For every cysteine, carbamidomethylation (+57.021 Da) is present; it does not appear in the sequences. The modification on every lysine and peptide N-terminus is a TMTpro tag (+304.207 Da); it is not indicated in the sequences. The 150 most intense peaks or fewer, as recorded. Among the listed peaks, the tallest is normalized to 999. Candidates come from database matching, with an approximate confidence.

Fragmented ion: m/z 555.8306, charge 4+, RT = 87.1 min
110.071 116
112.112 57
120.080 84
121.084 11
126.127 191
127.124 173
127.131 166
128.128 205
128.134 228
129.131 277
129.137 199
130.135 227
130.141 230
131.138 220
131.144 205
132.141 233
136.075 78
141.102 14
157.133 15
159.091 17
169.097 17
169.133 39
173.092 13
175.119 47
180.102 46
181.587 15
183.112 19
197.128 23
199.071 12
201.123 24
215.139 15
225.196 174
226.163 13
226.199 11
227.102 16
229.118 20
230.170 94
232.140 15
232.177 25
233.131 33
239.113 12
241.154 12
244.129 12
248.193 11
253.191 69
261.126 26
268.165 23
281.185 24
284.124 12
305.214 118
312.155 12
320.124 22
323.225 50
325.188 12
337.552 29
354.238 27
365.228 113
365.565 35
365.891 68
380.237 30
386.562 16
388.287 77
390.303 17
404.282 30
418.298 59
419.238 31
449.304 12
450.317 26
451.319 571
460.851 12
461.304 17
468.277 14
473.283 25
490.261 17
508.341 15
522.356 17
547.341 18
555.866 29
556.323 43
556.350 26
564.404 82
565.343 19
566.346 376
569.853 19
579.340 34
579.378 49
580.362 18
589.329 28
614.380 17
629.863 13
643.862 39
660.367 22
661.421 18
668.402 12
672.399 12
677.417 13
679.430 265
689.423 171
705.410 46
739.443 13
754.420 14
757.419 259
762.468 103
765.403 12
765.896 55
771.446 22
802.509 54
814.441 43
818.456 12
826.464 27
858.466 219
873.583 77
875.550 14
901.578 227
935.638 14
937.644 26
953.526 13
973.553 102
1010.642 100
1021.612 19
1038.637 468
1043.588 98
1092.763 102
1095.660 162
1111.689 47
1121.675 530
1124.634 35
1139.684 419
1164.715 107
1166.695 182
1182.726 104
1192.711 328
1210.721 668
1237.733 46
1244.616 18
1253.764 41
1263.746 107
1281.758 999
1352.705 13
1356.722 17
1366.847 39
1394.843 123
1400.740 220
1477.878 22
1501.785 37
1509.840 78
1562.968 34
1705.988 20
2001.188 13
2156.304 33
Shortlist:
* RLDLVHTAALM[Oxidation]LDK (prob. 0.99)
Chemical formula: C86[13C]14H172N22[15N]4O27S | Explained intensity: 68% | Bonds covered: 11 of 13 | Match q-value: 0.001
Matched peaks: 451.319: y1, 226.163: y1^2, 566.346: y2, 679.430: y3, 826.464: y4, 660.367: y9^2, 689.423: b3, 802.509: b4, 901.578: b5, 1038.637: b6, 1139.684: b7, 1210.721: b8, 1281.758: b9, 1394.843: b10, 771.446: b11^2, 661.421: y3-18, 762.468: y4-64, 875.550: y5-64, 672.399: b3-17, 1021.612: b6-17, 1121.675: b7-18, 1192.711: b8-18, 1263.746: b9-18, 1477.878: b11-64, 1705.988: b13-64, 873.583: a5, 1010.642: a6, 1111.689: a7, 1182.726: a8, 1253.764: a9, 1366.847: a10, 173.092: TA internal, 201.123: LD-28 internal, 229.118: LD internal, 233.131: LM[Oxidation]-28 internal, 239.113: HT internal, 244.129: TAA internal, 261.126: LM[Oxidation] internal, 110.071: imm H, 305.214: whole tag, 126.127: reporter ion, 127.124: reporter ion, 127.131: reporter ion, 128.128: reporter ion, 128.134: reporter ion, 129.131: reporter ion, 129.137: reporter ion, 130.135: reporter ion, 130.141: reporter ion, 131.138: reporter ion, 131.144: reporter ion, 132.141: reporter ion

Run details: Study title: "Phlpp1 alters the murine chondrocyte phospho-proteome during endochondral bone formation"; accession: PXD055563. The sample was sourced from Mus musculus. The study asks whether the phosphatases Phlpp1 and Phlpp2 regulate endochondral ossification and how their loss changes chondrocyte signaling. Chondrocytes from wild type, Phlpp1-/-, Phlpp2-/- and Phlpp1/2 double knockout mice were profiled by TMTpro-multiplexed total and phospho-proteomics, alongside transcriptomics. Enzyme used for proteolysis: trypsin. Spectra were acquired on Orbitrap Fusion Lumos.